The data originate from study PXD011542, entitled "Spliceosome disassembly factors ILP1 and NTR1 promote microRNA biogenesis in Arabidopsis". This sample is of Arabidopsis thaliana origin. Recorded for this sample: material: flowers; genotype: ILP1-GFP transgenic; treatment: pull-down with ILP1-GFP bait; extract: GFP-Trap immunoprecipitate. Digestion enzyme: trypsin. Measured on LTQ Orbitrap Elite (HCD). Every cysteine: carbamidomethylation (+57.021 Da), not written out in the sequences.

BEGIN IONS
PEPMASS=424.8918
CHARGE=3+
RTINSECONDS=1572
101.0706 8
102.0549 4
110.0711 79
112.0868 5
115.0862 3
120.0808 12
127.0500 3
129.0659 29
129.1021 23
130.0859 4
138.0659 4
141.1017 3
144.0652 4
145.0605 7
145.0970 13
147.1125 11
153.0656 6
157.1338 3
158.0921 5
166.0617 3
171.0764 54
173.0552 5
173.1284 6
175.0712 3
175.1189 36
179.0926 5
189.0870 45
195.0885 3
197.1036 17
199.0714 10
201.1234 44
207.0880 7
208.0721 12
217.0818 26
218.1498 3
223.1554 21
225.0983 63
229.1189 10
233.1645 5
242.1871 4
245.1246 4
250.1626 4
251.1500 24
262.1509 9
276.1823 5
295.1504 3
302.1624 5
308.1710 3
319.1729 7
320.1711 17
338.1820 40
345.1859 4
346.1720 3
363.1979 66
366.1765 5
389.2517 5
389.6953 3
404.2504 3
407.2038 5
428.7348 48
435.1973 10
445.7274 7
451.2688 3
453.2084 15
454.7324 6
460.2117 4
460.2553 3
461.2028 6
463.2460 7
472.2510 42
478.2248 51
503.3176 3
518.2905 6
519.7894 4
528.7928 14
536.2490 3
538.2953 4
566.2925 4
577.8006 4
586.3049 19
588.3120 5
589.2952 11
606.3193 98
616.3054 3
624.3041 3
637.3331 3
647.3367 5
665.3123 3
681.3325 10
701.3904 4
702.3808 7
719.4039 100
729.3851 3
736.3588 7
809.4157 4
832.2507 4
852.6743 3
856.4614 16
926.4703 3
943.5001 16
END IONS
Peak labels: 175.1189 = y1 +R | 262.1509 = y2 +S | 363.1979 = y3 +T | 478.2248 = y4 +D | 606.3193 = y5 +K | 719.4039 = y6 +L | 856.4614 = y7 +H | 428.7348 = y7²⁺ | 943.5001 = y8 +S | 472.2510 = y8²⁺ | 528.7928 = y9²⁺ +L | 586.3049 = y10²⁺ +D | 217.0818 = b2 +TD | 158.0921 = y1-NH3 | 245.1246 = y2-NH3 | 345.1859 = y3-H2O | 346.1720 = y3-NH3 | 460.2117 = y4-H2O | 461.2028 = y4-NH3 | 588.3120 = y5-H2O | 589.2952 = y5-NH3 | 295.1504 = y5-NH3²⁺ | 701.3904 = y6-H2O | 702.3808 = y6-NH3 | 926.4703 = y8-NH3 | 463.2460 = y8-H2O²⁺ | 519.7894 = y9-H2O²⁺ | 199.0714 = b2-H2O | 536.2490 = b5-H2O | 189.0870 = a2 | 173.1284 = internal-LS-CO | 197.1036 = internal-SH-CO | 201.1234 = internal-LS | 207.0880 = internal-SH-H2O | 223.1554 = internal-HL-CO | 225.0983 = internal-SH | 229.1189 = internal-DL | 242.1871 = internal-LK | 251.1500 = internal-HL | 320.1711 = internal-LSH-H2O | 338.1820 = internal-LSH | 451.2688 = internal-LSHL | 453.2084 = internal-DLSH | 110.0711 = imm H | 112.0868 = imm R-NH3
Candidates, best first: {"TDLSHLKDTSR": "probable, 90%"}
Modified residues: none
Calculated monoisotopic mass: 1271.6470 Da
Precursor mass error: +5.2 ppm
Explained intensity: 73%
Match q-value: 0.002
Observed mass: 1271.654 Da
Stretches of unproven order: none